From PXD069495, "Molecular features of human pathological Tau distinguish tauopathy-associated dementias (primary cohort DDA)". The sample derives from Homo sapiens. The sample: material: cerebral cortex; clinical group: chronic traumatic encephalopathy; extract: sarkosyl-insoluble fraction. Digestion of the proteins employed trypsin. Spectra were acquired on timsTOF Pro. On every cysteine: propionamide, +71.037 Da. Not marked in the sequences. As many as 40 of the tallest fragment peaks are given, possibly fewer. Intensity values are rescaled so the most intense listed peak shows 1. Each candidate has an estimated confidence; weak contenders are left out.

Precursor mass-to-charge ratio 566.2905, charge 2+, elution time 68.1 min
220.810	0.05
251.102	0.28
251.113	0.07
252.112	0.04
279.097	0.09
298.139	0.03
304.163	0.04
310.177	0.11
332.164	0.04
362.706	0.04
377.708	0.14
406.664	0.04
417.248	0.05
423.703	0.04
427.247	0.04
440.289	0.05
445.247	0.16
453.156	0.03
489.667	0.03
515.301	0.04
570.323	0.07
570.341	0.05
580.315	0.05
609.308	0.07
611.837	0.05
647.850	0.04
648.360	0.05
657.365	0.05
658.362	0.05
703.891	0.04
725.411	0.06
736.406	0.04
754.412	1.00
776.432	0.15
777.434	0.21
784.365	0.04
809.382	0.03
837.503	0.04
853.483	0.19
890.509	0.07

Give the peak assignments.
m/z 310.18: y2 +YK
m/z 570.32: y4 +FL
m/z 657.37: y5 +S
m/z 754.41: y6 +P
m/z 377.71: y6^2
m/z 853.48: y7 +V
m/z 427.25: y7^2
m/z 279.10: b2 +DY
m/z 736.41: y6-H2O
m/z 251.10: a2
m/z 445.25: internal PSFL

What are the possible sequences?
DYVPSFLYK (confidence 99%)